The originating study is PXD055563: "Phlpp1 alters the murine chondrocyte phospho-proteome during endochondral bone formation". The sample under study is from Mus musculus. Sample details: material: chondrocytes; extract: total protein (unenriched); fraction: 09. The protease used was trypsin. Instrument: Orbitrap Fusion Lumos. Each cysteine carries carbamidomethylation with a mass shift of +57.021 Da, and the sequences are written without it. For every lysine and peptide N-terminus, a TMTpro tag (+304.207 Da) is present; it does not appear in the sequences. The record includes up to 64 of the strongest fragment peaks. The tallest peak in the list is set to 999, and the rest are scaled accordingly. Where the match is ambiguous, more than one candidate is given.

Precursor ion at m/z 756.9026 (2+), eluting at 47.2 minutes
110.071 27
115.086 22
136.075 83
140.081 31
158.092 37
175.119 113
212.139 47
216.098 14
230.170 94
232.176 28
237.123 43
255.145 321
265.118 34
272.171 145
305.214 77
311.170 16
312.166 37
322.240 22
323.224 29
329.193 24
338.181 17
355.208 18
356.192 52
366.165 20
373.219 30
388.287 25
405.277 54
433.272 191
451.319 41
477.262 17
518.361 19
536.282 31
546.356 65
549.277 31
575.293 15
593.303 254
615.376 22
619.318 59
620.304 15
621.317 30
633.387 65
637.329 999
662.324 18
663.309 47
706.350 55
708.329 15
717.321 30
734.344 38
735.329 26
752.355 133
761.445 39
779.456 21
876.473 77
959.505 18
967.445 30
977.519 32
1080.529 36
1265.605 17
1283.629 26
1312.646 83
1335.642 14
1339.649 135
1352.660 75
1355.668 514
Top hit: QLSQN[Deamidated]TYTPR
Match confidence: very high, 99%
Also possible: none
Modified residues: deamidation on N5; Calculated mass: 1511.7905 Da; Explained intensity: 61%; Bonds covered: 9 of 9; Taxon: Mus musculus; Order not fixed by the main ion series: none
Annotation: {"175.119": "y1", "272.171": "y2", "373.219": "y3", "536.282": "y4", "637.329": "y5", "752.355": "y6", "967.445": "y8", "1080.529": "y9", "433.272": "b1", "546.356": "b2", "633.387": "b3", "761.445": "b4", "876.473": "b5", "977.519": "b6", "158.092": "y1-NH3", "255.145": "y2-NH3", "355.208": "y3-H2O", "356.192": "y3-NH3", "619.318": "y5-H2O", "620.304": "y5-NH3", "734.344": "y6-H2O", "735.329": "y6-NH3", "615.376": "b3-H2O", "959.505": "b6-H2O", "405.277": "a1", "518.361": "a2", "216.098": "int SQ", "237.123": "int TY-CO", "265.118": "int TY", "366.165": "int TYT", "136.075": "imm(Y)", "305.214": "whole tag"}